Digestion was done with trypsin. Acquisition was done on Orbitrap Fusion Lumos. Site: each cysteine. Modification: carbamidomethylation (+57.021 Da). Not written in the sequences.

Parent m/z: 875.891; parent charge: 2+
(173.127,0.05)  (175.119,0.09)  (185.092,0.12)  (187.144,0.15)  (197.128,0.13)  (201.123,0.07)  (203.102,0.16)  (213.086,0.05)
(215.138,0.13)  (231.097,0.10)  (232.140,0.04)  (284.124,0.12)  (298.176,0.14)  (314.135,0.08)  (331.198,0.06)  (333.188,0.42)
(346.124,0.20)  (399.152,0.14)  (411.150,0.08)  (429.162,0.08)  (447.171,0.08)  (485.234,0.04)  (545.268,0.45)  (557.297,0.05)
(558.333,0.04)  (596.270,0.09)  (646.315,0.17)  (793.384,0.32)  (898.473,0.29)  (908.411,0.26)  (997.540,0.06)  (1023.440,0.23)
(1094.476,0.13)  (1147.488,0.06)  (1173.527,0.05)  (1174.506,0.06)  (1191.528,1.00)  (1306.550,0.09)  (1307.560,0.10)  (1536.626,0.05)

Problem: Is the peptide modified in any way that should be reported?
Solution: Reportable modification: yes; deamidation on N8 and deamidation on N9.

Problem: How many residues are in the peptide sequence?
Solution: It has 16 residues.

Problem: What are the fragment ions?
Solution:
175.119,y(1)
232.140,y(2)
333.188,y(3)
545.268,y(5)
646.315,y(6)
793.384,y(7)
908.411,y(8)
1023.440,y(9)
1094.476,y(10)
1191.528,y(11)
596.270,y(11)++
1306.550,y(12)
215.138,b(2)
1173.527,y(11)-H2O
1174.506,y(11)-NH3
197.128,b(2)-H2O
298.176,b(3)-H2O
187.144,a(2)
185.092,internal DP-CO
203.102,internal TT
213.086,internal DP
231.097,internal TE
284.124,internal DPA
314.135,internal TPD
346.124,internal TED
399.152,internal DPAN[Deamidated]
447.171,internal TTED
1307.560,y(12) M+1

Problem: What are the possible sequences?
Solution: ITTEDPAN[Deamidated]N[Deamidated]FTPDTGR (confidence 99%)

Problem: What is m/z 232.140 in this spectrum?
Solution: It is y(2) at m/z 232.140: the last 2 residues (GR), charge 1+.

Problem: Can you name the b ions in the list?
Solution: b2.